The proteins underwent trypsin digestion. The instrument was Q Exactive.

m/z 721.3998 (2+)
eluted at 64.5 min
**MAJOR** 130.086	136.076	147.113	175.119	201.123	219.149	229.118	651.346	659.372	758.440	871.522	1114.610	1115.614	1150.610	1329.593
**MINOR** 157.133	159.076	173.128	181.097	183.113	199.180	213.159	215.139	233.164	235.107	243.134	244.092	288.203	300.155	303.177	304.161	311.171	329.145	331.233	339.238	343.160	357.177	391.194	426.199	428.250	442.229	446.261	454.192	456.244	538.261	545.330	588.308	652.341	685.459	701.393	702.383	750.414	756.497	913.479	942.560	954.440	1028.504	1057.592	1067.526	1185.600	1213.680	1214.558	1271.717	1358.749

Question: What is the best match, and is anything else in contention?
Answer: VEVGDALVNVDLAK (0.99)

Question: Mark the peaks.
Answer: 130.086: y1-NH3 | 147.113: y1 | 201.123: a2 | 213.159: int(LV) | 229.118: b2 | 244.092: int(GDA) | 300.155: int(DAL) | 329.145: int(NVD) | 331.233: y3 | 343.160: int(VGDA) | 357.177: int(GDAL) | 428.250: y4-H2O | 442.229: int(NVDL) | 446.261: y4 | 545.330: y5 | 659.372: y6 | 758.440: y7 | 871.522: y8 | 942.560: y9 | 1057.592: y10 | 1114.610: y11 | 1115.614: y11 M+1 | 1213.680: y12

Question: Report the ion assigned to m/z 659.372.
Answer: m/z: 659.372 | Ion: y6 | Description: the last 6 residues (NVDLAK), charge 1+